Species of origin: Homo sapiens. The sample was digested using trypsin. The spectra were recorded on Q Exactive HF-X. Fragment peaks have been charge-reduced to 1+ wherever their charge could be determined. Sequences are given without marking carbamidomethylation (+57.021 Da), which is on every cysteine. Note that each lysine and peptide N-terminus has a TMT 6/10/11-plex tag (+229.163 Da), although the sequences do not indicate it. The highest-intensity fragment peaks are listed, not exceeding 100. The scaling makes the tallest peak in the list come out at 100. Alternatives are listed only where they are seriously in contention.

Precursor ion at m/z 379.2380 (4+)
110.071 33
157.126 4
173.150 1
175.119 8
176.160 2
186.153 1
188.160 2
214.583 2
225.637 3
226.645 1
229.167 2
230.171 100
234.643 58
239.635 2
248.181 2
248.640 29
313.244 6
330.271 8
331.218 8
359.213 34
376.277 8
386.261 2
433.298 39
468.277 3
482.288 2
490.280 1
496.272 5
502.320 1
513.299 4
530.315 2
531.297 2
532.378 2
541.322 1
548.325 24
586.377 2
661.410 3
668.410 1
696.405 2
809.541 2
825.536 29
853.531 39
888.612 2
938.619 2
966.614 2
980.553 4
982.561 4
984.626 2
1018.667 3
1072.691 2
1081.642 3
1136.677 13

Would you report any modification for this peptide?
None.

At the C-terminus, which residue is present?
Residue: lysine (K).

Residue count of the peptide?
7 residues in total.

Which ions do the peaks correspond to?
376.277 = y1+ +K | 433.298 = y2+ +G | 548.325 = y3+ +D | 661.410 = y4+ +L | 1018.667 = y5+ +K | 359.213 = b1+ +E | 496.272 = b2+ +H | 248.640 = b2++ | 853.531 = b3+ +K | 966.614 = b4+ +L | 1081.642 = b5+ +D | 541.322 = b5++ | 530.315 = y3-H2O+ | 531.297 = y3-NH3+ | 239.635 = b2-H2O++ | 331.218 = a1+ | 468.277 = a2+ | 825.536 = a3+ | 938.619 = a4+ | 586.377 = int. KLD | 110.071 = Imm-H | 230.171 = whole tag

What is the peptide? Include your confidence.
EHKLDGK
Conf.: very high
Also possible: none